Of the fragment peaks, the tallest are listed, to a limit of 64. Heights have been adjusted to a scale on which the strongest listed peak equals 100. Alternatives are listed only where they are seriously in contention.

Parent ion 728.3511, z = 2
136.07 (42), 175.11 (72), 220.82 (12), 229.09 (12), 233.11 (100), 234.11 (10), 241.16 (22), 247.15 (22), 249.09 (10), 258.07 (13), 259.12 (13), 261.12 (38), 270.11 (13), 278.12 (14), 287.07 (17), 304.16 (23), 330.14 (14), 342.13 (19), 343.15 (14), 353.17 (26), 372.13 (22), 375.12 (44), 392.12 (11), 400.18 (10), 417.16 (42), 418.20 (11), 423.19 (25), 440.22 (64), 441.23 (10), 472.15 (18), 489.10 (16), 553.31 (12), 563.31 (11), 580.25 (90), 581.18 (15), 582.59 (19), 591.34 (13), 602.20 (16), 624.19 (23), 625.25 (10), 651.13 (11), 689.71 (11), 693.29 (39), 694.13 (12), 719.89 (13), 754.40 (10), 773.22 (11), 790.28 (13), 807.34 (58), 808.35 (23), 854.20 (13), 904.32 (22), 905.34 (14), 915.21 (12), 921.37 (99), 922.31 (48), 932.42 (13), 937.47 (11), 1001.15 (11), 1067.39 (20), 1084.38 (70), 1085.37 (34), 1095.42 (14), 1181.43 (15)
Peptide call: [Ammonia-loss]-QYPYNNLYLER (confident, 99%)
Mods: ammonia loss on the N-terminus
Molecular formula: C68H94N16O20
Calculated monoisotopic mass: 1454.6830 Da
Precursor mass error: +3.2 ppm
Explained intensity: 52%
Cleavages seen: 9 of 10
From protein: NADH dehydrogenase [ubiquinone] 1 beta subcomplex subunit 8, mitochondrial (Ndufb8, Q9D6J5)
Residues the ladder does not order: Q1-Y2
Peaks accounted for: y7 = 921.37, y4 = 580.25, y1 = 175.11, y8 = 1084.38, y6 = 807.34, y7 13C = 922.31, y3 = 417.16, imm(Y) = 136.07, y5 = 693.29, y8 13C = 1085.37, y6 13C = 808.35, y2 = 304.16, a2 = 247.15, b3 = 372.13, y8-NH3 = 1067.39, y2-NH3 = 287.07, y4 13C = 581.18, y9 = 1181.43, y6-NH3 = 790.28, b2-NH3 = 258.07, y9 2+ = 591.34, y5 13C = 694.13, y3 13C = 418.20, y3-NH3 = 400.18

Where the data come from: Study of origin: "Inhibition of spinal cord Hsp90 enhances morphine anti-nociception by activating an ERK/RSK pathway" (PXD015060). The sample was sourced from Mus musculus. Conditions of this sample: material: spinal cord lysate; extract: SDS-PAGE gel slice, in-gel trypsin digest. Mass spectrometer: Orbitrap Fusion Lumos. Low-resolution MS/MS; allow 0.5 m/z on fragment masses.